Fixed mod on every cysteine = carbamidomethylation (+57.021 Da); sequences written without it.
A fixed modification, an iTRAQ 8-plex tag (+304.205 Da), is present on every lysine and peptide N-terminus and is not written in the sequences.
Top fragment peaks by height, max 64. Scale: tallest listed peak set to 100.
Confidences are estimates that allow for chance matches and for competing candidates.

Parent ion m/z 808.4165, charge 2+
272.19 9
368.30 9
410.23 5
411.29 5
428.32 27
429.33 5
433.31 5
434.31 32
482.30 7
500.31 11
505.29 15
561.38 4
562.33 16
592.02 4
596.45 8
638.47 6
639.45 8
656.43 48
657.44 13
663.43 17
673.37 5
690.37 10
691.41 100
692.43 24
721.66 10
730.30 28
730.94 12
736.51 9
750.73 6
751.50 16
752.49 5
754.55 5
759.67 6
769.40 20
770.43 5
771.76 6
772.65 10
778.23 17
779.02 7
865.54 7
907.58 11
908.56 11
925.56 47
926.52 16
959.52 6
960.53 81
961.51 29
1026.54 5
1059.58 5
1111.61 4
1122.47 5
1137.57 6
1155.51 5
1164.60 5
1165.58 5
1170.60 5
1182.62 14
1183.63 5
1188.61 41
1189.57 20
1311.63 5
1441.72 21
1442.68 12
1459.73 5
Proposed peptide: EAGEPGDVEPRR (0.99)
Molecular formula: C60[13C]7H110N21[15N]O24; Calculated mass: 1614.8269 Da; Precursor mass error: -5.2 ppm; Order not shown by the fragments: P5-D7, P10-R11
Peak labels:
691.41 → b4+
960.53 → b7+
656.43 → y5+
925.56 → y8+
1188.61 → b9+
434.31 → b1+
961.51 → b7+ isotope
428.32 → y3+
692.43 → b4+ isotope
1441.72 → b11+
1189.57 → b9+ isotope
663.43 → a4+
926.52 → y8+ isotope
562.33 → b3+
505.29 → b2+
1182.62 → y11+
657.44 → y5+ isotope
1442.68 → b11+ isotope
908.56 → y8-NH3+
907.58 → y8-H2O+
721.66 → b11++
639.45 → y5-NH3+
638.47 → y5-H2O+
754.55 → y6-NH3+
429.33 → y3+ isotope
410.23 → y3-H2O+
1183.63 → y11+ isotope
1059.58 → b8+
1170.60 → b9-H2O+
673.37 → b4-H2O+
1165.58 → y11-NH3+
1164.60 → y11-H2O+
1111.61 → y10+
592.02 → y11++

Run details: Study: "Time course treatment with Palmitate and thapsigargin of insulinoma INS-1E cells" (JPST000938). Origin (species): Rattus rattus. Sample details: material: INS-1E insulinoma cells; strain: INS-1E. Digestion: trypsin. The measurements used LTQ Orbitrap Velos as the mass spectrometer and CID for fragmentation. Fragments were measured at unit resolution, so match them within 0.5 m/z.